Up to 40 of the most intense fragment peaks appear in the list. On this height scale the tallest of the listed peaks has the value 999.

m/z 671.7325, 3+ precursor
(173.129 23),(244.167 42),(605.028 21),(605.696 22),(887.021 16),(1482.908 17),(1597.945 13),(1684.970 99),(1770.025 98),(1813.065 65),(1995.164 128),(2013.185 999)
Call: SLKSDKKRKLEAKQEPK
Probability: 0.90
Modifications: none | Formula: C87H157N27O27 | Precursor error: +0.7 ppm | Explained intensity: 89% | Bond coverage: 5 of 16 | Protein's organism: Homo sapiens | Precursor neutral mass: 2012.176 Da
Fragment assignments: 244.167 is y2, 1482.908 is y12, 1597.945 is y13, 1684.970 is y14, 1813.065 is y15, 605.028 is y15+++, 1770.025 is b15, 173.129 is a2, 2013.185 is precursor

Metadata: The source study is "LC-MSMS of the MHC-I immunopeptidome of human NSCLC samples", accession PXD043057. Sample source (organism): Homo sapiens. Frozen tumor tissue homogenized in CHAPS lysis buffer; MHC I complexes immunoprecipitated with W6/32 antibody beads, acid-eluted, peptides desalted on C18 stage tips; label-free nanoLC-MS/MS (C18, positive mode) on Q Exactive HF or Orbitrap Exploris 480. Conditions of this sample: material: lung tumor tissue; clinical group: non-small cell lung carcinoma; extract: MHC class I immunoprecipitation (W6/32), eluted peptides. Data were acquired on peptides that had not been treated with a protease.